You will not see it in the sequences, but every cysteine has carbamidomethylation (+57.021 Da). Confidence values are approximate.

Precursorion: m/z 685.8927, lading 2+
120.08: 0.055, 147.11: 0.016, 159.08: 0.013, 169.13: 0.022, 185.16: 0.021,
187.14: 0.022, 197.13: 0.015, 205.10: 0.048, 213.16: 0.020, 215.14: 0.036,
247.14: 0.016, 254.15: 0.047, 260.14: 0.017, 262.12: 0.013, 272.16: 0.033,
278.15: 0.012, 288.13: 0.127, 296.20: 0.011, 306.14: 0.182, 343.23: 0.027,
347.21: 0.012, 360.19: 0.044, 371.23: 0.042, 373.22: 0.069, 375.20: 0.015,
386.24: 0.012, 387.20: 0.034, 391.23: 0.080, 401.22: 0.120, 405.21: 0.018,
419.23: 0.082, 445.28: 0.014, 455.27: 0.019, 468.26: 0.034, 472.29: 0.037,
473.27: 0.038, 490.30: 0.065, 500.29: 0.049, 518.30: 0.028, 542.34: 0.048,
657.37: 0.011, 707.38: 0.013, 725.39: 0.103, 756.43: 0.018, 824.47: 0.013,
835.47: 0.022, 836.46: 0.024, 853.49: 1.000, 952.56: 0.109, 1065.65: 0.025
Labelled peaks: 147.11 [y1 +K]; 386.24 [y4 +PAA]; 542.34 [y5 +R]; 657.37 [y6 +D]; 756.43 [y7 +V]; 853.49 [y8 +P]; 952.56 [y9 +V]; 1065.65 [y10 +L]; 205.10 [b2 +FG]; 306.14 [b3 +T]; 419.23 [b4 +L]; 518.30 [b5 +V]; 272.16 [y3-NH3]; 835.47 [y8-H2O]; 836.46 [y8-NH3]; 288.13 [b3-H2O]; 401.22 [b4-H2O]; 500.29 [b5-H2O]; 278.15 [a3]; 391.23 [a4]; 490.30 [a5]; 159.08 [int(GT)]; 169.13 [int(VP-CO)]; 185.16 [int(LV-CO)]; 187.14 [int(TL-CO)]; 197.13 [int(VP)]; 213.16 [int(LV)]; 215.14 [int(TL)]; 296.20 [int(VPV)]; 371.23 [int(GTLV)]; 468.26 [int(PVDR)]; 120.08 [imm. F]
Plausible peptides:
#1 FGTLVPVDRPAAK (almost certain, 99%)
Mods: none
Theoretical neutral mass: 1369.7718 Da
Intensity explained: 81%
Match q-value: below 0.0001
Source protein: Trigger factor (tig, A0AAD3X5Z6)
Residues: 154-166
Precursor neutral mass: 1369.771 Da
Order not shown by the fragments: F1-G2, P10-A12

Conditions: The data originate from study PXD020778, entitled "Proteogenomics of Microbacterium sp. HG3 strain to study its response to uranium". The sample is from Microbacterium sp. Sample conditions: strain: HG3. Digestion enzyme: trypsin. Data acquired on Q Exactive HF.